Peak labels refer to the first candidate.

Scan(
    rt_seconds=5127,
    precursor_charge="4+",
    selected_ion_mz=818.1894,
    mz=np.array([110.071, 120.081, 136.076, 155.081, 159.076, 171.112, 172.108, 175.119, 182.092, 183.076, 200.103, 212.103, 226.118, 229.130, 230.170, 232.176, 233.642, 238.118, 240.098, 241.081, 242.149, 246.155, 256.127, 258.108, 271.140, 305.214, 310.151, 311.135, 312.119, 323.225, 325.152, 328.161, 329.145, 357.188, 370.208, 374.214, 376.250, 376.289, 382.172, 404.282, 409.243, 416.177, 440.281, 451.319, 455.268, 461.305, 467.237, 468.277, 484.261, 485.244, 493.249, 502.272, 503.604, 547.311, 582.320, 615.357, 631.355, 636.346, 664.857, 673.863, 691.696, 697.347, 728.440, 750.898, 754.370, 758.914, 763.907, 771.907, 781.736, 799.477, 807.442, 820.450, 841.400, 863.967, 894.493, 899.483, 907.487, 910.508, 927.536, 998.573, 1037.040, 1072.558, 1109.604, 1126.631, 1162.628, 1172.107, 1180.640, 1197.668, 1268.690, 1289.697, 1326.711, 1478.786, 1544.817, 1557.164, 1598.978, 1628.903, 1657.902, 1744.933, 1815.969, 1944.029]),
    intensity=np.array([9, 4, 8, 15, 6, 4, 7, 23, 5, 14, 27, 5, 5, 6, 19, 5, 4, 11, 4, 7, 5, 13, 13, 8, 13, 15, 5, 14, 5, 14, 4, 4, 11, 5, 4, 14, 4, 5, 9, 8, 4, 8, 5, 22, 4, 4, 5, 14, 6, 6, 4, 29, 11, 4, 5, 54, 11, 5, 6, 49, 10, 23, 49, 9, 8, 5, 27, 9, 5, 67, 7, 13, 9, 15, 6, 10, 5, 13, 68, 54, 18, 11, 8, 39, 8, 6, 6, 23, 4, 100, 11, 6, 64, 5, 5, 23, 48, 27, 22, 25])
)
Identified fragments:
- 175.119: y1 +R
- 246.155: y2 +A
- 374.214: y3 +Q
- 502.272: y4 +Q
- 615.357: y5 +L
- 728.440: y6 +I
- 799.477: y7 +A
- 927.536: y8 +Q
- 998.573: y9 +A
- 1126.631: y10 +Q
- 1197.668: y11 +A
- 1326.711: y12 +E
- 468.277: b1 +(+304.21)-Y
- 582.320: b3 +GG
- 697.347: b4 +D
- 754.370: b5 +G
- 841.400: b6 +S
- 1544.817: b10
- 1657.902: b11 +I
- 1744.933: b12 +S
- 1815.969: b13 +A
- 1944.029: b14 +Q
- 1037.040: b15^2 +E
- 1072.558: b16^2 +A
- 1172.107: b18^2 +QA
- 229.130: y2-17
- 357.188: y3-17
- 484.261: y4-18
- 485.244: y4-17
- 910.508: y8-17
- 1109.604: y10-17
- 1180.640: y11-17
- 763.907: b10-18^2
- 820.450: b11-18^2
- 863.967: b12-18^2
- 899.483: b13-18^2
- 440.281: a1
- 159.076: SA internal
- 172.108: AQ-28 internal
- 200.103: AQ internal
- 240.098: QE-18 internal
- 242.149: LQ internal
- 258.108: QE internal
- 271.140: AQA internal
- 311.135: AQE-18 internal
- 328.161: QAQ internal
- 329.145: AQE internal
- 370.208: LQQ internal
- 416.177: SAQE internal
- 136.076: imm Y
- 305.214: intact tag
Match: (+304.21)-YGGDGSK(+304.21)GP(+15.99)TISAQEAQAQAILQQAR
Chance of being right: 35%
Lower-ranked matches: none found
Measured neutral mass: 3268.728 Da

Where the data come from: Species sampled: Mus musculus. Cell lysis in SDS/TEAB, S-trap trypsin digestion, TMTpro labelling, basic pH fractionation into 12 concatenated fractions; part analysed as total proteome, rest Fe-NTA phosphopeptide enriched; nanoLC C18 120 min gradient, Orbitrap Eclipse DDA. Peptides were produced with trypsin as the protease.